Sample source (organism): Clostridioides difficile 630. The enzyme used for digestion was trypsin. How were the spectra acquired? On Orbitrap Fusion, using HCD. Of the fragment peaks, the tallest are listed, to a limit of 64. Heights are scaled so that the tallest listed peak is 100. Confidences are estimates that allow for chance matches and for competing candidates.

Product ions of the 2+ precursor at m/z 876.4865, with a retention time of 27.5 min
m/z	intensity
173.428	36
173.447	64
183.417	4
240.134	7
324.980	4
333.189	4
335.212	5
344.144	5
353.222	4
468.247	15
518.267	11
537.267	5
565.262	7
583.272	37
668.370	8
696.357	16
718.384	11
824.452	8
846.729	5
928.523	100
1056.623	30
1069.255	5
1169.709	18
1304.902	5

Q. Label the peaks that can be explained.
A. y9 = 928.523, b5 = 583.272, y10 = 1056.623, y11 = 1169.709, b6 = 696.357, b4 = 468.247, y7 = 718.384, y5 = 518.267, b7 = 824.452, b2 = 240.134, b5-H2O = 565.262, b3-H2O = 335.212, LDD internal = 344.144, b3 = 353.222, y3 = 333.189

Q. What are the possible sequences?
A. [-17.0265]-QKLDDIKPISIGQASR
Est. probability: 0.99

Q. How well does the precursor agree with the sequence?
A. The calculated m/z is 876.4862, so the error is +0.4 ppm.